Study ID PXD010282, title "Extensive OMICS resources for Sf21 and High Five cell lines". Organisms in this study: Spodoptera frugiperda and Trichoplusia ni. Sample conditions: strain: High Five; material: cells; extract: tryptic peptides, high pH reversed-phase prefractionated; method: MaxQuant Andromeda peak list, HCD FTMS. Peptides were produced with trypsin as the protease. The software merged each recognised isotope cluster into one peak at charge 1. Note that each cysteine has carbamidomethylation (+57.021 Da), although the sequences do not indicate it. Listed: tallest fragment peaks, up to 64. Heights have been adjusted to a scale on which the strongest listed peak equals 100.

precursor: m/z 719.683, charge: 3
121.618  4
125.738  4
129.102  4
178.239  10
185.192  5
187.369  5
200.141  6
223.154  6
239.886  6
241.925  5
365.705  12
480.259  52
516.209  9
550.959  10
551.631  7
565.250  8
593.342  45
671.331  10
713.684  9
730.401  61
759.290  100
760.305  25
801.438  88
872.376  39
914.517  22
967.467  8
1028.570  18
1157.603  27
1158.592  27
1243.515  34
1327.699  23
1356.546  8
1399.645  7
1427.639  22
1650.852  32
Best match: ERDDGADIQENLAHITGFR 0.99
Modified residues: none | Monoisotopic mass: 2156.0247 Da | Bond coverage: 10 of 18 | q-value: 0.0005 | Protein match: Glutaredoxin-2, mitochondrial (LOC113492949, A0A7E5VE04) | Residues: 64-82 | Termini: one end was not made by the enzyme
Fragment ions: 759.29 (b7), 801.44 (y7), 730.40 (y6), 480.26 (y4), 593.34 (y5), 872.38 (b8), 1243.52 (b11), 1157.60 (y10), 914.52 (y8), 1427.64 (b13), 1028.57 (y9), 365.71 (y6^2+), 516.21 (b4), 713.68 (parent-18^3+), 565.25 (b10^2+), 1399.65 (a13)